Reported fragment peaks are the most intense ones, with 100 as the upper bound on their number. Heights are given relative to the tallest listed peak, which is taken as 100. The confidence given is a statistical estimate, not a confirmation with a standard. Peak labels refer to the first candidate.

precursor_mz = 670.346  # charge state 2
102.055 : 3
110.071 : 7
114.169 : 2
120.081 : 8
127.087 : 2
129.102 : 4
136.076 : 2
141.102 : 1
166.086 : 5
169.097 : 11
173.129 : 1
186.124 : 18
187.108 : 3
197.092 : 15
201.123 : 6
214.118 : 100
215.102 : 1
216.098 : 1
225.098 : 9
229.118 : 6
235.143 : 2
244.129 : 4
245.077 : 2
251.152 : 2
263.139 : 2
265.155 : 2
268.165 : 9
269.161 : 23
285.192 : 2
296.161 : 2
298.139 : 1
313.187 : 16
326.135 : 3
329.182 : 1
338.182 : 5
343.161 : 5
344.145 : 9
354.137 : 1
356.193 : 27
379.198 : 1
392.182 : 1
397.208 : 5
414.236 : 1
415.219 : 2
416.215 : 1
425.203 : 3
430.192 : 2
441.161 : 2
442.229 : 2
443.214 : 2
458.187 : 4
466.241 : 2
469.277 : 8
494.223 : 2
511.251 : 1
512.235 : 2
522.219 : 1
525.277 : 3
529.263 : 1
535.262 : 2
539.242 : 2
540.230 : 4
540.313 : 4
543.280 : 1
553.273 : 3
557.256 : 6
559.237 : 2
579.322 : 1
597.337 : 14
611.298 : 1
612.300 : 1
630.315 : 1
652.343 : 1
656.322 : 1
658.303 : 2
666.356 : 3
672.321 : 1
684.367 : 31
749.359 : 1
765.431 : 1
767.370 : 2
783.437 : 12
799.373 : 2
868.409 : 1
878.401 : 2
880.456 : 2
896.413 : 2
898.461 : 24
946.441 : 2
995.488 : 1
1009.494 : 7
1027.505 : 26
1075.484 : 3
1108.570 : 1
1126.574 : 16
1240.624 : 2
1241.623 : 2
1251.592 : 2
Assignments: imm E = 102.055; imm H = 110.071; internal-VS-H2O = 169.097; internal-IS-CO = 173.129; a2+ = 186.124; internal-VS = 187.108; b2-NH3+ = 197.092; internal-IS = 201.123; b2+ = 214.118; internal-DV = 215.102; internal-SGA = 216.098; internal-SH = 225.098; internal-VE = 229.118; internal-VSG = 244.129; internal-ED = 245.077; y2-H2O+ = 251.152; y2+ = 269.161; a3+ = 285.192; b3-NH3+ = 296.161; b3+ = 313.187; internal-VED-H2O = 326.135; internal-SGAI = 329.182; y3-H2O+ = 338.182; internal-NVE = 343.161; internal-VED = 344.145; y3+ = 356.193; a4+ = 414.236; b4-NH3+ = 425.203; b4+ = 442.229; internal-VEDV = 443.214; internal-NVED = 458.187; y4+ = 469.277; a5+ = 529.263; b5-H2O+ = 539.242; b5-NH3+ = 540.230; y5+ = 540.313; b5+ = 557.256; y6-H2O+ = 579.322; y6+ = 597.337; y12-NH3++ = 612.300; b6+ = 656.322; y7-H2O+ = 666.356; y7+ = 684.367; y8-H2O+ = 765.431; y8+ = 783.437; y9-H2O+ = 880.456; y9+ = 898.461; y10-H2O+ = 1009.494; y10+ = 1027.505; y11-H2O+ = 1108.570; y11+ = 1126.574; y12+ = 1240.624; y12+ M+1 = 1241.623
Candidate sequences:
  VNVEDVSGAISHL | 99%
Calculated monoisotopic mass: 1338.6779 Da | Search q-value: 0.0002 | Protein match: Isoform GN-1 of Glycogenin-1 (GYG1, P46976-2) | Location: 274-286 | Organism: Homo sapiens | Residues whose order the peaks leave open: H12-L13

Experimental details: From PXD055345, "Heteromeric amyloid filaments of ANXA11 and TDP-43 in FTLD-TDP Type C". The sample comes from Homo sapiens. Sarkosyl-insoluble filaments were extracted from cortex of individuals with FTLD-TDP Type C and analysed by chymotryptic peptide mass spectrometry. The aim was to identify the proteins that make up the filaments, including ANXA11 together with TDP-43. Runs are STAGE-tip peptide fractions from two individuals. Sample conditions: material: prefrontal cortex, sarkosyl-insoluble filament extract; clinical group: FTLD-TDP type C; extract: sarkosyl-insoluble, chymotrypsin digest; fraction: 3. The enzyme used for digestion was chymotrypsin. The instrument was Q Exactive Plus, and the fragmentation method was HCD.